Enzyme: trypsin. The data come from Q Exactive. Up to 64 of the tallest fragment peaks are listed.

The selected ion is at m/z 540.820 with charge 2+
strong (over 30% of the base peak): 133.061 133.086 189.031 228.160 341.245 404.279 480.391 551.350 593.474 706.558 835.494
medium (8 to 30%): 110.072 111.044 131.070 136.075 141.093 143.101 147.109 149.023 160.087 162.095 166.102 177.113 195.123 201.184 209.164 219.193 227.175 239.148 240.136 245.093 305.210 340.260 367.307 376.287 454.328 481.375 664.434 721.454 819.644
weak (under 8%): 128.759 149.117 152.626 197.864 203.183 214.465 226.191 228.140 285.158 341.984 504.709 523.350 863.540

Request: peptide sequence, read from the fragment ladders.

With m/z 540.820 and charge 2+, the precursor has a neutral mass of 1079.625 Da.

Beginning at a proton (1.007), read the b ions from the N-terminus:
b1 404.279: +403.272 = V with the terminal +304.21
b2 551.350: +147.071 = F
b3 664.434: +113.084 = L/I
b4 721.454: +57.020 = G
b5 835.494: +114.040 = N
Last b ion to whole peptide (MH+, less water): 227.13 = possibly A + R, or L/I + N, or Q + V

These singly charged ions give only part of the sequence: (+304.21)-VFLGN<227.13>. L is written for L/I.

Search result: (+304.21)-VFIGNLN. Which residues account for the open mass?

LN weighs 227.127, for the gap of 227.13.
Its calculated mass is 1079.628 Da, and the precursor gives 1079.625.

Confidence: good
Annotation: y1 = 133.061 | int IGN = 285.158 | cleaved tag = 305.210 | a1 = 376.287 | b1 = 404.279 | a2 = 523.350 | b2 = 551.350 | b3 = 664.434 | b4 = 721.454 | b5 = 835.494